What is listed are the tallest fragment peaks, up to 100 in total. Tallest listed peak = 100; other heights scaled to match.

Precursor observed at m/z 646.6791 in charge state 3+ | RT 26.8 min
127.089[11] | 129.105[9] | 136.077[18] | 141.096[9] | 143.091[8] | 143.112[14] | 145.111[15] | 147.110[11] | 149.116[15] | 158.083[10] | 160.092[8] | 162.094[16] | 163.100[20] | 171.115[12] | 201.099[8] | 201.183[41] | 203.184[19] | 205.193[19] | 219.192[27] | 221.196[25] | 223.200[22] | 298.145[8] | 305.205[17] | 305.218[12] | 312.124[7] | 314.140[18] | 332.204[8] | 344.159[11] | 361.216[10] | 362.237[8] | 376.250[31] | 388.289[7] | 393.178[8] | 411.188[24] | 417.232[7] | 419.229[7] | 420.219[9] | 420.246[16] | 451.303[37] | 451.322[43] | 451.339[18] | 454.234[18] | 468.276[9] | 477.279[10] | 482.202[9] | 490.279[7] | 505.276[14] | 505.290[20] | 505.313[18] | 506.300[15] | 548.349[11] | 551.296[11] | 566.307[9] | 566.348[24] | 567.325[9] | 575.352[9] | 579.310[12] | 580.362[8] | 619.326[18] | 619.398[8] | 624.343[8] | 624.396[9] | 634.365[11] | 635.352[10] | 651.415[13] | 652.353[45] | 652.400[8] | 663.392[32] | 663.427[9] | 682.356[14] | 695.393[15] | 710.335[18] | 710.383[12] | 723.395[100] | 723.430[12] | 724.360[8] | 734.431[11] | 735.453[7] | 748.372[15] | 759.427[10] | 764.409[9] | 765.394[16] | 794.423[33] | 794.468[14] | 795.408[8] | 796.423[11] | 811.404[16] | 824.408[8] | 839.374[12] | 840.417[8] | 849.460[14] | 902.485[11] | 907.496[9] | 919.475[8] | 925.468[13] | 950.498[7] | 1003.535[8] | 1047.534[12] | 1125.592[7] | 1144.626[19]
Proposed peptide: (+304.21)-AEFAAPPTDAPDK(+304.21)
Conf.: firm
Other candidates: nothing close
Modified residues: an iTRAQ 8-plex tag on the N-terminus and an iTRAQ 8-plex tag on K13
Elemental formula: C73[13C]14H136N20[15N]2O27
Theoretical neutral mass: 1937.0356 Da
Matched intensity: 28%
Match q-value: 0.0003
Source protein: Ribosomal RNA-processing protein 43 (EXOSC8, A0ABI7ZHA1)
Measured neutral mass: 1937.015 Da
Annotated peaks: [(451.32, "y1"), (566.35, "y2"), (663.39, "y3"), (332.20, "y3(2+)"), (734.43, "y4"), (849.46, "y5"), (950.50, "y6"), (1144.63, "y8"), (376.25, "b1"), (505.29, "b2"), (652.35, "b3"), (723.40, "b4"), (794.42, "b5"), (411.19, "PPTD internal")]

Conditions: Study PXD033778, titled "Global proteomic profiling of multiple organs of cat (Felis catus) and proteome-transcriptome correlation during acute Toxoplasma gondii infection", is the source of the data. The specimen is from Felis catus. The sample: time: 7 days post-infection. Digestion of the proteins employed trypsin. Instrument for these spectra: TripleTOF 5600.